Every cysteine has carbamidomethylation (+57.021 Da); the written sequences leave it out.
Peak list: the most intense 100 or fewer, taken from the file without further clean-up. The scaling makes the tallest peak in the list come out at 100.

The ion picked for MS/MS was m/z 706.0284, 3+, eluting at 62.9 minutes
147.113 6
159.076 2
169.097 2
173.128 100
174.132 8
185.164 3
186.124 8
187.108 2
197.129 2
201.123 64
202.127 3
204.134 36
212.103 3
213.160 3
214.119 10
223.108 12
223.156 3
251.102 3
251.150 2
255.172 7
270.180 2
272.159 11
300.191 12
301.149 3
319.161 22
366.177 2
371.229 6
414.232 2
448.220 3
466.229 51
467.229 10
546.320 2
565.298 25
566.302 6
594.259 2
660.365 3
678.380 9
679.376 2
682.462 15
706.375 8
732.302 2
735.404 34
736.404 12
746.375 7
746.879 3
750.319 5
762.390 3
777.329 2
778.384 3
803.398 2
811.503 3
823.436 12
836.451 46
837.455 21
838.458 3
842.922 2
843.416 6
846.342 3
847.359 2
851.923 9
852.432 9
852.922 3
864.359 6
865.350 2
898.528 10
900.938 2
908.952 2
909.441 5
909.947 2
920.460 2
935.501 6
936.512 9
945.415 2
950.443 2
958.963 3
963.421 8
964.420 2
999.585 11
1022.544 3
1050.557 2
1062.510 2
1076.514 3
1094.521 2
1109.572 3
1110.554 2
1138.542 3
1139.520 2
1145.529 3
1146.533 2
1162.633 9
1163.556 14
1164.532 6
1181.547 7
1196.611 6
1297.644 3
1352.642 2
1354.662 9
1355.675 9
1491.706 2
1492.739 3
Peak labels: 147.113 -> y1 +K, 204.134 -> y2 +G, 319.161 -> y3 +D, 466.229 -> y4 +F, 565.298 -> y5 +V, 678.380 -> y6 +L, 735.404 -> y7 +G, 836.451 -> y8 +T, 1022.544 -> y10 +SV, 1109.572 -> y11 +S, 1196.611 -> y12 +S, 1297.644 -> y13 +T, 746.375 -> y15++ +HG, 803.398 -> y16++ +N, 851.923 -> y17++ +P, 908.952 -> y18++ +N, 201.123 -> b2 +SL, 300.191 -> b3 +V, 414.232 -> b4 +N, 762.390 -> b7 +PNH, 920.460 -> b9 +GT, 1094.521 -> b11 +SS, 1181.547 -> b12 +S, 186.124 -> y2-H2O, 187.108 -> y2-NH3, 301.149 -> y3-H2O, 448.220 -> y4-H2O, 660.365 -> y6-H2O, 842.922 -> y17-H2O++, 843.416 -> y17-NH3++, 1076.514 -> b11-H2O, 1163.556 -> b12-H2O, 1164.532 -> b12-NH3, 173.128 -> a2, 159.076 -> int GT, 185.164 -> int LV-CO, 212.103 -> int NP, 213.160 -> int LV, 214.119 -> int VN, 270.180 -> int GLV, 272.159 -> int TGL, 371.229 -> int VTGL, 594.259 -> int PNHGTS, 174.132 -> a2 13C, 202.127 -> b2 13C, 467.229 -> y4 13C, 566.302 -> y5 13C, 736.404 -> y7 13C, 746.879 -> y15++ 13C, 837.455 -> y8 13C, 838.458 -> y8 13C2, 852.432 -> y17++ 13C
Best candidate: SLVNPNHGTSSSVTGLVFDGK
Match confidence: 0.99
Formula: C91H146N26O32 | Calculated mass: 2115.0596 Da | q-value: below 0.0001 | Protein match: Glucosyltransferase-SI (gtfC, P13470) | Order not shown by the fragments: S1-L2

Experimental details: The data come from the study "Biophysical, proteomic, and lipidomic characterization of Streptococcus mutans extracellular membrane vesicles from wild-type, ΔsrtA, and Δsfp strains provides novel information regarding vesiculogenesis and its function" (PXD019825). Species sampled: Streptococcus mutans serotype C. Experimental condition: material: cytoplasmic membrane; medium: Terleckyj defined medium; genotype: srtA deletion. Cleavage enzyme: trypsin. The mass spectrometer used for acquisition was Q Exactive HF.